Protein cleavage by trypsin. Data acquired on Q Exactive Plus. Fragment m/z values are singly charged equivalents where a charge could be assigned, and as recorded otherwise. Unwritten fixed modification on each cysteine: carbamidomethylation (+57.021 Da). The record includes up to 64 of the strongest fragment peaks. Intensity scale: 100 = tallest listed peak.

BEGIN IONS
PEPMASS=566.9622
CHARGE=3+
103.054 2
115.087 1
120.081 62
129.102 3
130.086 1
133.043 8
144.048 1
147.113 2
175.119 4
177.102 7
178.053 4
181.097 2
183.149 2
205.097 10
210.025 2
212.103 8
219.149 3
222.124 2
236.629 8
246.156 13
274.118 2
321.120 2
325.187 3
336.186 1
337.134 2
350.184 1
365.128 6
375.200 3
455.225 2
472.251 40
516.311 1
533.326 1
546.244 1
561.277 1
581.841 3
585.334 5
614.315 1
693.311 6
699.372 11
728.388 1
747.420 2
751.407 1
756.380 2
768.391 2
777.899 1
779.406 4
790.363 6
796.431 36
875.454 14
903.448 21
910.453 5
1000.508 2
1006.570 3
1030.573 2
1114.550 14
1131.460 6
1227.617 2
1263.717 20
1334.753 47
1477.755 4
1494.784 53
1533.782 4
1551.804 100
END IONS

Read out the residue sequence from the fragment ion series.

The neutral mass of the precursor (m/z 566.9622, 3+) is 1697.865 Da.

y series, C-terminal end first, starting from the mass of water plus a proton (19.018):
y1 175.119: +156.101 = R
y2 246.156: +71.037 = A
y3 375.200: +129.044 = E
y4 472.251: +97.051 = P
y5 585.334: +113.083 = L/I
y6 699.372: +114.038 = N
y7 796.431: +97.059 = P
y9 1006.570: +210.139 = a gap that fits L/I + P (order open)
y11 1263.717: +257.147 = a gap that fits E + K, or R + T (order open)
y12 1334.753: +71.036 = A
y13 1494.784: +160.031 = C(+57.02)
y14 1551.804: +57.020 = G
The last y ion falls 147.07 short of MH+, which corresponds to F

b series, N-terminal residue first, counted from a proton (1.007):
b2 205.097: +204.090 = a gap that fits F + G (order open)
b3 365.128: +160.031 = C(+57.02)
b? 693.311: +328.183 = a gap, not read here
b? 790.363: +97.052 = P
b? 903.448: +113.085 = L/I
b? 1000.508: +97.060 = P
b? 1114.550: +114.042 = N

From these steps alone: FGCA(257.147 Da)PLPNLPEAR. L is written for L/I.

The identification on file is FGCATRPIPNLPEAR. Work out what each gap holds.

TR accounts for the 257.147 gap (calc. 257.149).
Whole peptide: calculated 1697.867 Da, measured 1697.865.

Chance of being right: 0.99
Labelled peaks: {"1551.804": "y(14)", "120.081": "imm. F", "1494.784": "y(13)", "1334.753": "y(12)", "472.251": "y(4)", "796.431": "y(7)", "903.448": "b(8)", "1263.717": "y(11)", "1114.550": "b(10)", "875.454": "a(8)", "246.156": "y(2)", "699.372": "y(6)", "205.097": "b(2)", "133.043": "imm. C(cam)", "212.103": "internal PN", "236.629": "y(4)++", "177.102": "a(2)", "365.128": "b(3)", "790.363": "b(7)", "693.311": "b(6)", "585.334": "y(5)", "175.119": "y(1)", "1533.782": "y(14)-H2O", "779.406": "y(7)-NH3", "1477.755": "y(13)-NH3", "581.841": "y(10)++", "325.187": "internal IPN", "1006.570": "y(9)", "375.200": "y(3)", "1000.508": "b(9)", "337.134": "a(3)", "455.225": "y(4)-NH3", "614.315": "b(11)++"}